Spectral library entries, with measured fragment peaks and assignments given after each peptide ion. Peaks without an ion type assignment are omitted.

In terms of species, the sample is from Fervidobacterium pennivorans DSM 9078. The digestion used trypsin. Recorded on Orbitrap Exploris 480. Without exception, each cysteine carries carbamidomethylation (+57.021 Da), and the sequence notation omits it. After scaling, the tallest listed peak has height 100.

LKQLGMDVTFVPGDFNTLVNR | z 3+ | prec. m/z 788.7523
120.081	63 <imm F>
155.082	6 <int(PG)>
175.119	5 <y1>
270.109	10 <int(PGD)>
289.161	5 <y2>
388.232	5 <y3>
501.316	6 <y4>
566.790	39 <y10^2>
602.359	8 <y5>
716.402	10 <y6>
863.471	15 <y7>
885.482	5 <b8>
968.524	10 <b9-H2O>
978.501	8 <y8>
986.531	8 <b9>
1035.519	20 <y9>
1115.553	12 <y10-NH3>
1132.574	100 <y10>
1232.664	8 <b11>
Match probability: 99%

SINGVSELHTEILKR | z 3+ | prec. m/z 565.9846
172.071	12 <int(NG)>
173.128	100 <a2>
175.119	14 <y1>
201.123	17 <b2>
251.150	5 <int(LH)>
271.140	8 <int(NGV)>
448.769	6 <y7^2>
613.348	17 <y10^2>
691.394	11 <y12^2>
739.905	10 <y13-NH3^2>
748.414	23 <y13^2>
759.473	15 <y6>
896.531	19 <y7>
1009.613	7 <y8>
1225.689	13 <y10>
Match probability: 99%